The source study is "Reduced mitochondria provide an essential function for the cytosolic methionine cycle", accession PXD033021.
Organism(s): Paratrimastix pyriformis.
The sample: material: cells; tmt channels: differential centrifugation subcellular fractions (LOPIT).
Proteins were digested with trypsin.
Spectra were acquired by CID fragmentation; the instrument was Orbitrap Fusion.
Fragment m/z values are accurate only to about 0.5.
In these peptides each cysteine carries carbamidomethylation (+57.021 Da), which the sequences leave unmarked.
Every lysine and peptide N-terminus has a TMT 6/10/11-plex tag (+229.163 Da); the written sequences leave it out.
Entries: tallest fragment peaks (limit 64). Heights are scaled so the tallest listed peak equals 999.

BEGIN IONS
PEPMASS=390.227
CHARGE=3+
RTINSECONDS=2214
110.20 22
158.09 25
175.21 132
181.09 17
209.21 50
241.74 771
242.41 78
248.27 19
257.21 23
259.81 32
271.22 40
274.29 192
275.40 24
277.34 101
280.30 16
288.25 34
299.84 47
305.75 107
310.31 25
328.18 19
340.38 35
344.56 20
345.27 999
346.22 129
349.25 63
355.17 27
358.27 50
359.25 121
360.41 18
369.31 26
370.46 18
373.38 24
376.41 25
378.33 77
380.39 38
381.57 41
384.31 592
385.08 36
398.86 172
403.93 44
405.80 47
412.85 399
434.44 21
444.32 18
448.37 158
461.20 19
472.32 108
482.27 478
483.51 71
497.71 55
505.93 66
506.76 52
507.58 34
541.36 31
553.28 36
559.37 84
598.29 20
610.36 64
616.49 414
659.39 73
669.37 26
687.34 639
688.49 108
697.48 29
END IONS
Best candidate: ELSGAHAVR (confidence 99%)
Modified residues: only the fixed ones
Formula: C47[13C]4H86N15[15N]O15
Share of listed intensity explained: 78%
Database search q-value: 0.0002
From protein: Flavodoxin-ferredoxin fusion protein (PAPYR_13542, A0ABQ8UFS8)
Stretches of unproven order: none
Assignments: {"y1": 175.21, "y2": 274.29, "y3": 345.27, "y4": 482.27, "y4++": 241.74, "y5": 553.28, "y5++": 277.34, "y6": 610.36, "y6++": 305.75, "y7": 697.48, "y7++": 349.25, "y8++": 405.80, "b1": 359.25, "b2": 472.32, "b3": 559.37, "b4": 616.49, "b5": 687.34, "b6++": 412.85, "b7++": 448.37, "y1-NH3": 158.09, "y2-NH3": 257.21, "b3-H2O": 541.36, "b5-H2O": 669.37, "parent-H2O+++": 384.31, "immonium H": 110.20, "b1 13C": 360.41, "b5 13C": 688.49}